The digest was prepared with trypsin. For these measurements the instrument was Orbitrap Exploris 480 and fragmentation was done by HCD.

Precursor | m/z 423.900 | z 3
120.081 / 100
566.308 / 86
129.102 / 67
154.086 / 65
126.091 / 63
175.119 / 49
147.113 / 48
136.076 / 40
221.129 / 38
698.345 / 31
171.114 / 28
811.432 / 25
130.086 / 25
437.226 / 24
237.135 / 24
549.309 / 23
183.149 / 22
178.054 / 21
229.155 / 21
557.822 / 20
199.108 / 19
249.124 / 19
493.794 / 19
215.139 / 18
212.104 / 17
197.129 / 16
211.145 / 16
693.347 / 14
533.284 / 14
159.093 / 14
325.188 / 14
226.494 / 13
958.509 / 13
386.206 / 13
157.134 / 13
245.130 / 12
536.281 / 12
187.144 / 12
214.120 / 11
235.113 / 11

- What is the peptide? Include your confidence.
  IPTFLADHVEK, 99%

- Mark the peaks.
  147.113 [y1 +K] | 698.345 [y6] | 811.432 [y7 +L] | 958.509 [y8 +F] | 386.206 [y10 3+ +PT] | 211.145 [b2 +IP] | 129.102 [y1-H2O] | 130.086 [y1-NH3] | 183.149 [a2] | 120.081 [imm F]